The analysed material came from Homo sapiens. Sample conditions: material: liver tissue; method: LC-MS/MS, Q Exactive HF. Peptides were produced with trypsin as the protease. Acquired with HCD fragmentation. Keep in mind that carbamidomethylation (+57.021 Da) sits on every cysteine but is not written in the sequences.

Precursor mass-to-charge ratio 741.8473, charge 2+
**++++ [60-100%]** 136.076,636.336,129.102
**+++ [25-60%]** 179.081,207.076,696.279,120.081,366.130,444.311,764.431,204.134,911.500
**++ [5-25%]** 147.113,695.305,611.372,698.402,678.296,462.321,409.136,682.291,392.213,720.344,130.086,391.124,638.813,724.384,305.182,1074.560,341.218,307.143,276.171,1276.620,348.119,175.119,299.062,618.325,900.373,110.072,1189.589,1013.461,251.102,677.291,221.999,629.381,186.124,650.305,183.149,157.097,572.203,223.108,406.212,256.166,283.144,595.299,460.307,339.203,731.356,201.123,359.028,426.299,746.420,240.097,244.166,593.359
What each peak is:
y1 +K	147.113
y2 +G	204.134
y3 +T	305.182
y4 +S	392.213
y6 +PF	636.336
y7 +K	764.431
y8 +F	911.500
y9 +Y	1074.560
y10 +D	1189.589
y10(2+)	595.299
y11 +S	1276.620
y11(2+)	638.813
b1 +[Carbamyl]-Y	207.076
b3 +SD	409.136
b4 +Y	572.203
y1-H2O	129.102
y1-NH3	130.086
y2-H2O	186.124
y6-H2O	618.325
y7-H2O	746.420
b3-H2O	391.124
a1	179.081
internal-FK	276.171
internal-SDY-H2O	348.119
internal-SDY	366.130
imm. F	120.081
imm. Y	136.076
ID: [Carbamyl]-YSDYFKPFSTGK
Est. probability: 0.99
PTMs: carbamylation on the N-terminus | Precursor mass error: -1.8 ppm | Bond coverage: 10 of 11 | From protein: Cytochrome P450 2E1 (CYP2E1, P05181) | Position in protein: 423-434 | Species: Homo sapiens | Order taken from the database: P7-F8